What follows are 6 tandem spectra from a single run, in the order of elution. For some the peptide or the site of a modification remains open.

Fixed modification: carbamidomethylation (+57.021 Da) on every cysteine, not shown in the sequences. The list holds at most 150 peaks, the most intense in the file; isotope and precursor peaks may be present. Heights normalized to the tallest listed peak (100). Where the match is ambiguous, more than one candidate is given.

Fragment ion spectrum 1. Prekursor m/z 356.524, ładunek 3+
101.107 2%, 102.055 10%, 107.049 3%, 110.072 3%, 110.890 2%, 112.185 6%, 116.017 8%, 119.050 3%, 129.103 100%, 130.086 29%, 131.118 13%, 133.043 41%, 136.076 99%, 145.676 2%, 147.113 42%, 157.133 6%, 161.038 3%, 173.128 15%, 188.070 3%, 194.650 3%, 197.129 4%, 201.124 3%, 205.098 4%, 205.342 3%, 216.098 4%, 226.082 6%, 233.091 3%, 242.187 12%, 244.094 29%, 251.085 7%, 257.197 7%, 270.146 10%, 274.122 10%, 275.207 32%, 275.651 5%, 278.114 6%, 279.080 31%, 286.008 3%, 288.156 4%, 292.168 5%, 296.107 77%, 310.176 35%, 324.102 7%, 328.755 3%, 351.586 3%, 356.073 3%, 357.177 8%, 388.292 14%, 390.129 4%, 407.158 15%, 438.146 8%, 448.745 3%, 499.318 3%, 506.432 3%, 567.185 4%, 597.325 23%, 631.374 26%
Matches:
* ICYNEIKK (prob. 75%)
* other (prob. 25%)
Peaks accounted for: 101.107: imm(K); 102.055: imm(E); 129.103: y1-H2O+; 130.086: y1-NH3+; 133.043: imm(C(cam)); 136.076: imm(Y); 147.113: y1+; 194.650: y3++; 257.197: y2-H2O+; 274.122: b2+; 275.207: y2+; 357.177: internal NEI; 388.292: y3+; 407.158: internal YNE; 438.146: internal CYN; 499.318: y4-H2O+; 567.185: internal CYNE; 631.374: y5+

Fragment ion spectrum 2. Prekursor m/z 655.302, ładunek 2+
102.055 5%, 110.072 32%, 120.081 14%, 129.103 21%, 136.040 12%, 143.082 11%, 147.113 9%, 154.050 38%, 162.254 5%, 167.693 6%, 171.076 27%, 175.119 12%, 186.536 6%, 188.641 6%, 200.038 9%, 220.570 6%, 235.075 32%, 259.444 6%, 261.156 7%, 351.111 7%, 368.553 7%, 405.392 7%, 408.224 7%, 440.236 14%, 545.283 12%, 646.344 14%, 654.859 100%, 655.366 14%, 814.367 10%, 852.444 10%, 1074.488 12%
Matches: no reliable match

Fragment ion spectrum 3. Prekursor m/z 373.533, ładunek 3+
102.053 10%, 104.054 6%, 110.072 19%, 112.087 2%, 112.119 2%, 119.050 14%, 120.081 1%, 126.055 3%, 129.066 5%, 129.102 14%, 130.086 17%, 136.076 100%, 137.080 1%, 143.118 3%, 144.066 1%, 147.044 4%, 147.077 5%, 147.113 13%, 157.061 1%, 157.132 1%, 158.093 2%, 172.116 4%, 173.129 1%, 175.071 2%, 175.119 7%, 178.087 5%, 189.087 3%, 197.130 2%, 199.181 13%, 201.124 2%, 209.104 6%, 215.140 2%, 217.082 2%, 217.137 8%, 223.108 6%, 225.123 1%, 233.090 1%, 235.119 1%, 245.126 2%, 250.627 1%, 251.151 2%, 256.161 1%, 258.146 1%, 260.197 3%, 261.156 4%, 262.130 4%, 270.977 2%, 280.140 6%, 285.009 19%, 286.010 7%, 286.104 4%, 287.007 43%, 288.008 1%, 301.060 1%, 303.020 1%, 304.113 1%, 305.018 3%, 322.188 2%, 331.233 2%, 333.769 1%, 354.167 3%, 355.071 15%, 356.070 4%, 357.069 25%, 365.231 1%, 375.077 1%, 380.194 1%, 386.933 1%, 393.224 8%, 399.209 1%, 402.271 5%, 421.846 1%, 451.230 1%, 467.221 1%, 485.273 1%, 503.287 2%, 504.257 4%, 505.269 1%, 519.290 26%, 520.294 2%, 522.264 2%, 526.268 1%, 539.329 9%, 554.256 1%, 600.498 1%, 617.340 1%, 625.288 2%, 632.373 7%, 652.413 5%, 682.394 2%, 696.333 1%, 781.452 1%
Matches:
* ISDTHYAALK (prob. 75%)
* other (prob. 25%)
Peaks accounted for: 110.072: imm(H); 129.102: y1-H2O+; 130.086: y1-NH3+; 136.076: imm(Y); 137.080: imm(Y) iso1; 147.113: y1+; 173.129: a2+; 201.124: b2+; 260.197: y2+; 286.104: internal SDT-H2O; 304.113: internal SDT; 331.233: y3+; 393.224: y7-H2O++; 402.271: y4+; 554.256: b5+

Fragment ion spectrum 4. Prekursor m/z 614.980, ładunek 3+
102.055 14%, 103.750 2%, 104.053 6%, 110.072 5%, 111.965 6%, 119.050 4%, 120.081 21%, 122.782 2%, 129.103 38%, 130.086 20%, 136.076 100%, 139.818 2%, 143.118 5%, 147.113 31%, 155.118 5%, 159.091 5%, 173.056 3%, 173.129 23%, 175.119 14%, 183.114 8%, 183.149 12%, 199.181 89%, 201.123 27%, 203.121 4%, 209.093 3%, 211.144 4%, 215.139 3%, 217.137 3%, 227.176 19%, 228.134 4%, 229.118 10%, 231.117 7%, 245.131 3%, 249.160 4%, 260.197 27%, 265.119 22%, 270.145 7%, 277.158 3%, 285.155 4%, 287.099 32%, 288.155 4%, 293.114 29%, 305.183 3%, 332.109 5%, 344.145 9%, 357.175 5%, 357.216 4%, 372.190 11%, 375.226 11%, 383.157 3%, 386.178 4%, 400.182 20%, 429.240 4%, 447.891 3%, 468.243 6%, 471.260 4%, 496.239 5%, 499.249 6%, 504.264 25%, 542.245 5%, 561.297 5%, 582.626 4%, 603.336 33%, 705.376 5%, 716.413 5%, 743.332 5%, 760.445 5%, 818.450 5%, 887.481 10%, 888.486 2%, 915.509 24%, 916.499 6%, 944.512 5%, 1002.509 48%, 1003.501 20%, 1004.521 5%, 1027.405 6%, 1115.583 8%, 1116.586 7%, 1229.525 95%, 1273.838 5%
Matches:
* YEVMLYEPLTDDVKK (prob. 65%)
* other (prob. 35%)
Peaks accounted for: 102.055: imm(E); 104.053: imm(M); 129.103: y1-H2O+; 130.086: y1-NH3+; 136.076: imm(Y); 147.113: y1+; 265.119: a2+; 293.114: b2+; 332.109: internal TDD; 542.245: internal PLTDD; 705.376: y6+; 818.450: y7+; 915.509: y8+
Likely co-fragmented peptide: ILDGNIVEDIK, charge 2, m/z 614.84; its peaks: 227.176: b2+; 260.197: y2+; 504.264: y4+; 603.336: y5+; 716.413: y6+; 887.481: y8+; 1002.509: y9+

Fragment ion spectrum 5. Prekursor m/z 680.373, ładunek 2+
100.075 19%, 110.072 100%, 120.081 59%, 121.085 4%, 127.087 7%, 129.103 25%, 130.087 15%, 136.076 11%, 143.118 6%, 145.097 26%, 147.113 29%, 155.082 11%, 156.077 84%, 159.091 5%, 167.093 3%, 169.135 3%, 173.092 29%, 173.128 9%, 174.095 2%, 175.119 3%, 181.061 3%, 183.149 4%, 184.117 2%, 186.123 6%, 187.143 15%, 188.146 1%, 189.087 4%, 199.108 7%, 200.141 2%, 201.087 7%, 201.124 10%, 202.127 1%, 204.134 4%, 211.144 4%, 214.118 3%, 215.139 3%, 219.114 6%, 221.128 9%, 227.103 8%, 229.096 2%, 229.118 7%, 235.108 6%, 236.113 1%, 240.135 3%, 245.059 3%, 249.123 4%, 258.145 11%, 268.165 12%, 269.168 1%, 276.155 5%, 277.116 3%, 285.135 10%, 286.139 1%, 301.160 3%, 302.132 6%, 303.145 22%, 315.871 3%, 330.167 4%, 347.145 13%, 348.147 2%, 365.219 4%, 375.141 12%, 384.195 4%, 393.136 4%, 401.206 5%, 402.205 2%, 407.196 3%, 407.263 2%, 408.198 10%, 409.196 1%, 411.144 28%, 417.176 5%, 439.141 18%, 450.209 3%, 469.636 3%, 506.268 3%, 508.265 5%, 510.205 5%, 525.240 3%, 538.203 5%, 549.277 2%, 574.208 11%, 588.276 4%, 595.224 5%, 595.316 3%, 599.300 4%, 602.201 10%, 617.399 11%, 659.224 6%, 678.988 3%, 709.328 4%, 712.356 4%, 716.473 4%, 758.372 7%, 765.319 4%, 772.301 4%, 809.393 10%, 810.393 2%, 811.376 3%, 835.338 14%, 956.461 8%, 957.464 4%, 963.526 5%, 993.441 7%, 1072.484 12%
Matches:
* AVPECSVPIFIK (prob. 75%)
* other (prob. 25%)
Peaks accounted for: 120.081: imm(F); 121.085: imm(F) iso1; 129.103: y1-H2O+; 130.087: y1-NH3+; 143.118: a2+; 147.113: y1+; 268.165: b3+; 269.168: b3+ iso1; 407.263: y3+; 595.316: y10++; 617.399: y5+; 716.473: y6+; 963.526: y8+

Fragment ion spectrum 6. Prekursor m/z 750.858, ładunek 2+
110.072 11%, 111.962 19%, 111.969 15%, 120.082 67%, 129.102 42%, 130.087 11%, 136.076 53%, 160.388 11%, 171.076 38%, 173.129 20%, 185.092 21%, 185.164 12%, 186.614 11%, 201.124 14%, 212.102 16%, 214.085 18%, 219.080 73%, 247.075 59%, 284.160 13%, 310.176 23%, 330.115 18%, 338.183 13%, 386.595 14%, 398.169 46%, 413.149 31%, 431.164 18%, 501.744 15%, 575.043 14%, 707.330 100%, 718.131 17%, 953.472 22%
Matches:
* DMTTVVFPNADYK (prob. 90%)
Peaks accounted for: 120.082: imm(F); 129.102: y1-H2O+; 130.087: y1-NH3+; 136.076: imm(Y); 173.129: internal TV-CO; 201.124: internal TV; 212.102: internal PN; 219.080: a2+; 247.075: b2+; 310.176: y2+; 330.115: b3-H2O+; 398.169: internal PNAD; 431.164: b4-H2O+; 707.330: y6+; 953.472: y8+

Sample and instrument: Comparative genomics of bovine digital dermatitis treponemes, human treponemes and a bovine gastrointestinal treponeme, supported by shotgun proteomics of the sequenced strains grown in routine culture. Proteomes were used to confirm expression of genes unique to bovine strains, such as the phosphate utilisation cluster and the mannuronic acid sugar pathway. The digestion used trypsin. These spectra were measured on Q Exactive.